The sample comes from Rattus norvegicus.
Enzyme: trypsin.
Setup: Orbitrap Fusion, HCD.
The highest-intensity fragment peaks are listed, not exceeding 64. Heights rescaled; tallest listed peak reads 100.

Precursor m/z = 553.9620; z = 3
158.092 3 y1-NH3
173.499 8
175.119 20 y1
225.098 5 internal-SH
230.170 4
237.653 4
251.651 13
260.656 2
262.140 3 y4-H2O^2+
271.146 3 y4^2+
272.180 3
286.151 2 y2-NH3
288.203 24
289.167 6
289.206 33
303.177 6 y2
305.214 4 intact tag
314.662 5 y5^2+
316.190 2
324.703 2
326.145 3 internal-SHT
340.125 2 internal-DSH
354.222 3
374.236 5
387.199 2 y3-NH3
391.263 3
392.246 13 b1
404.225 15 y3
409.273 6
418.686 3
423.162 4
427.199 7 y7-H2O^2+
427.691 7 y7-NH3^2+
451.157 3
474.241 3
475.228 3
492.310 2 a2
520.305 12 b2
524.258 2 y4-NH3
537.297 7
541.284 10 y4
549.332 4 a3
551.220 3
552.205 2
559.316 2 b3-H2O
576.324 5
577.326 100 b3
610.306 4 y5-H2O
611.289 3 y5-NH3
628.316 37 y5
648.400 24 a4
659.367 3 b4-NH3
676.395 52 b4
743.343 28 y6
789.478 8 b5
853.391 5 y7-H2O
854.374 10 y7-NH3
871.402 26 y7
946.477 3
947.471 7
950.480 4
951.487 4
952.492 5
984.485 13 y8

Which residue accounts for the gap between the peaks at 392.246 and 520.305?
With a residue mass of 128.059, glutamine (Q) matches the gap of 128.059.

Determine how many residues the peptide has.
Residues: 12.

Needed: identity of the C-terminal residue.
R (arginine).

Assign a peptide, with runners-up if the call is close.
- [TMTpro]-SQGVIQDSHTQR	0.99

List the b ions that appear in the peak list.
b1, b2, b3, b4 and b5.

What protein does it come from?
Spectrin repeat containing nuclear envelope protein 1 (Syne1, A0ABK0LEP2), residues 5070 to 5081 (shared; other genes: 1).

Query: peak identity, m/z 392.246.
The peak at m/z 392.246 belongs to b1, i.e. the first residue (S), charge 1+.